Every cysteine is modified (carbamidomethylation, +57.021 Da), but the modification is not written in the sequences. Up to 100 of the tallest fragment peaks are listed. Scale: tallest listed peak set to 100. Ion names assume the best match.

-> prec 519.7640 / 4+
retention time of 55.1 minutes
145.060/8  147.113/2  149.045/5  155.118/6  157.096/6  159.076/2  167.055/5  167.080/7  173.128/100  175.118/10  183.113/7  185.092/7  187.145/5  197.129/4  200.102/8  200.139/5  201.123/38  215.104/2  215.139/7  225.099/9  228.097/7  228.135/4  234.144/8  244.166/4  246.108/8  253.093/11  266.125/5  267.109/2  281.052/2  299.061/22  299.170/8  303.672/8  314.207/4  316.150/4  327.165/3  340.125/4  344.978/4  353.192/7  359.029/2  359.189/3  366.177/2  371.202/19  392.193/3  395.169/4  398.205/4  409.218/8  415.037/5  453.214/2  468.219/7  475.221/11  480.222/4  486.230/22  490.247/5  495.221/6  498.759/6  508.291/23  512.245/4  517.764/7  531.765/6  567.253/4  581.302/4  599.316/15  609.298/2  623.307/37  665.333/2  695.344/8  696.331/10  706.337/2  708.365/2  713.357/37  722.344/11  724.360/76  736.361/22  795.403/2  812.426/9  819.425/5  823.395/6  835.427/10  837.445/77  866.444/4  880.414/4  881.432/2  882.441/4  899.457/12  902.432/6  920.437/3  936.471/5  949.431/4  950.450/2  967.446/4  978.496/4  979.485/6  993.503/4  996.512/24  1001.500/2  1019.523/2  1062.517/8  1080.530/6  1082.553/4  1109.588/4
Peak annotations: 147.113 -> y1, 234.144 -> y2, 371.202 -> y3, 486.230 -> y4, 599.316 -> y5, 713.357 -> y6, 812.426 -> y7, 899.457 -> y8, 996.512 -> y9, 498.759 -> y9 2+, 1109.588 -> y10, 866.444 -> y15 2+, 145.060 -> b2, 246.108 -> b3, 967.446 -> b9, 1080.530 -> b10, 353.192 -> y3-H2O, 468.219 -> y4-H2O, 581.302 -> y5-H2O, 695.344 -> y6-H2O, 696.331 -> y6-NH3, 795.403 -> y7-NH3, 398.205 -> y7-NH3 2+, 978.496 -> y9-H2O, 979.485 -> y9-NH3, 490.247 -> y9-NH3 2+, 228.097 -> b3-H2O, 327.165 -> b4-H2O, 949.431 -> b9-H2O, 475.221 -> b9-H2O 2+, 1062.517 -> b10-H2O, 531.765 -> b10-H2O 2+, 316.150 -> internal-TVD, 340.125 -> internal-DHS, 366.177 -> internal-IDH, 395.169 -> internal-EHQ, 480.222 -> internal-NIDH, 495.221 -> internal-DLEH
Peptide call: SGTVDLEHQLPSVNIDHSK
How sure: almost certain
Modifications: none | Molecular formula: C88H142N26O32 | Calculated monoisotopic mass: 2075.0283 Da | Intensity explained: 32% | Backbone bonds with an ion: 13 of 18 | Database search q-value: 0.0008 | From protein: Catabolite control protein A (ccpA, O07329) | Residues: 149-167 | Species: Streptococcus mutans | Stretches of unproven order: S1-G2, D5-Q9

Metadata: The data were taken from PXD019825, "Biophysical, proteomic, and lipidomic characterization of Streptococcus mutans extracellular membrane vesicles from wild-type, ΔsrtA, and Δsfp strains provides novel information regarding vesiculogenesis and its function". The biological material was derived from Streptococcus mutans serotype C. Experimental condition: material: cytoplasmic membrane; medium: Terleckyj defined medium; genotype: wild type. Protease for the digest: trypsin. Instrument | Q Exactive HF.